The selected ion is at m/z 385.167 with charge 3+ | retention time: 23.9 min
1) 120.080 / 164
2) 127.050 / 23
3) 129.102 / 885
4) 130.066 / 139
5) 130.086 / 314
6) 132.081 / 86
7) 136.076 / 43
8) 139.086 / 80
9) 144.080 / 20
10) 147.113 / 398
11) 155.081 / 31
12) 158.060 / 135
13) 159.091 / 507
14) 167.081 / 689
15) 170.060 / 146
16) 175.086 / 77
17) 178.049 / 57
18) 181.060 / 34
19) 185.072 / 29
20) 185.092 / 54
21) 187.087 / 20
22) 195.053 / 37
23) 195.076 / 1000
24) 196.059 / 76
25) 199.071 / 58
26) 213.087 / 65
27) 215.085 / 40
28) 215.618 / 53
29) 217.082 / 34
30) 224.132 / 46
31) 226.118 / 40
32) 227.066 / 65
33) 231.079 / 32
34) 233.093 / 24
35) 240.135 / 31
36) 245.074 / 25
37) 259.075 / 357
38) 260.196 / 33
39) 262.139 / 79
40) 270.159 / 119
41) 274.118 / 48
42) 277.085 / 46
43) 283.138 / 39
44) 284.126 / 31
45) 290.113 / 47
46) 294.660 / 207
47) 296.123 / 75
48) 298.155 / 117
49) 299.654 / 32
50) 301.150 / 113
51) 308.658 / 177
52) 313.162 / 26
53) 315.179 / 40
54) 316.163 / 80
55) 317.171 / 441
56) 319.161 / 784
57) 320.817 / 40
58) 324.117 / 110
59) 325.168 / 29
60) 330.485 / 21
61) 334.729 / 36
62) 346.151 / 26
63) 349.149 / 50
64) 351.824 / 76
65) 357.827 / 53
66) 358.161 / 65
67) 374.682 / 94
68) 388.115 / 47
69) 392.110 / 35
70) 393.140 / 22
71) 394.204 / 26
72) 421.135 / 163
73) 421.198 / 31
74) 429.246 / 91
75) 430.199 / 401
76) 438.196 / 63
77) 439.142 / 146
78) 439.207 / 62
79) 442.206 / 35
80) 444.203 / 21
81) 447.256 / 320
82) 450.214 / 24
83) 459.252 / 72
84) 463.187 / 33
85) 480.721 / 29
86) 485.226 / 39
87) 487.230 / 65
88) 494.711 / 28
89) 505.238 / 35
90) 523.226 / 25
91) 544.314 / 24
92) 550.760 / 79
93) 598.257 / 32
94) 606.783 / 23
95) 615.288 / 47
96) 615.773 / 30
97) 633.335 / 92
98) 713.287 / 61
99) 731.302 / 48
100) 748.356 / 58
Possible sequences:
- EM[Oxidation]EDWKGDK | 99%
Molecular formula: C48H72N12O19S
Calculated mass: 1152.4757 Da
Share of listed intensity explained: 49%
Protein: Fibrinogen beta chain (FGB, P02675)
Protein positions: 343-351
Organism: Homo sapiens
Measured neutral mass: 1152.479 Da
Specificity: one end was not made by the enzyme
Order taken from the database: E1-M2
Marked peaks: y1 (147.11), y2 (262.14), y3 (319.16), y4 (447.26), y4^2+ (224.13), y5 (633.34), y5^2+ (317.17), y6 (748.36), y6^2+ (374.68), y7^2+ (439.21), b2 (277.09), y1-H2O (129.10), y1-NH3 (130.09), y3-H2O (301.15), y4-H2O (429.25), y4-NH3^2+ (215.62), y5-NH3^2+ (308.66), y7-H2O^2+ (430.20), b2-CH4SO (213.09), b2-H2O (259.08), b3-H2O (388.12), int(M[Oxidation]ED) (392.11), int(DWKG) (487.23), imm(W) (159.09)

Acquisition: The material is from Homo sapiens. The study compares the secreted proteome of human bone marrow mesenchymal stromal cells with that of leukocyte- and platelet-rich fibrin, an established growth-factor therapy, in the context of wound healing and regeneration. Conditioned media from three donors per group were analysed by label-free quantitative proteomics, with an additional pooled sample per group. Sample conditions: material: L-PRF conditioned medium; extract: conditioned medium, 3 kDa ultrafiltration. Digestion enzyme: trypsin. Tandem mass spectra were obtained on LTQ Orbitrap Elite by means of HCD fragmentation.